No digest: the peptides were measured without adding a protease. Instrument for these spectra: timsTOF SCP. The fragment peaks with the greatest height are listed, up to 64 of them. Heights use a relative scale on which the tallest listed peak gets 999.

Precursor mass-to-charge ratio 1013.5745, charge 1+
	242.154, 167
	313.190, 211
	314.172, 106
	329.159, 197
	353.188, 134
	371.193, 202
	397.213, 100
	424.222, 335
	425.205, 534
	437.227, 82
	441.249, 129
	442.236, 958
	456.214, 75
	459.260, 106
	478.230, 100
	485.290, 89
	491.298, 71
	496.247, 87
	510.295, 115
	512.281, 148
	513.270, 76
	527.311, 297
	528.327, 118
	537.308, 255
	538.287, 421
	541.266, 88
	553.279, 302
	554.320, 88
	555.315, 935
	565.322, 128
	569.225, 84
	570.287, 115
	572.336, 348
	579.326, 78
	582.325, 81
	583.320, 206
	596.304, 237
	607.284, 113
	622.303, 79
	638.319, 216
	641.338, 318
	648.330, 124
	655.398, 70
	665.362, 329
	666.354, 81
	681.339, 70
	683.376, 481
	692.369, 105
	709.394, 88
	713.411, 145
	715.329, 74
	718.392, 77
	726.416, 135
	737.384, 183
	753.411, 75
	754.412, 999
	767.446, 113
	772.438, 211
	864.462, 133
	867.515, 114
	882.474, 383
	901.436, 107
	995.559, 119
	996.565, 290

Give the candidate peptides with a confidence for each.
QIAELQAQI - 99%

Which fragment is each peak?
{"b2": 242.154, "b3": 313.190, "internal-IAE": 314.172, "internal-ELQ-18": 353.188, "internal-ELQ": 371.193, "b4-18": 424.222, "b4-17": 425.205, "y4-18": 441.249, "b4": 442.236, "y4": 459.260, "b5-18": 537.308, "b5-17": 538.287, "b5": 555.315, "y5": 572.336, "b6-18": 665.362, "b6-17": 666.354, "b6": 683.376, "a7": 726.416, "b7-17": 737.384, "b7": 754.412, "y7": 772.438, "b8-18": 864.462, "y8-18": 867.515, "b8": 882.474, "prec-18": 995.559, "prec-17": 996.565}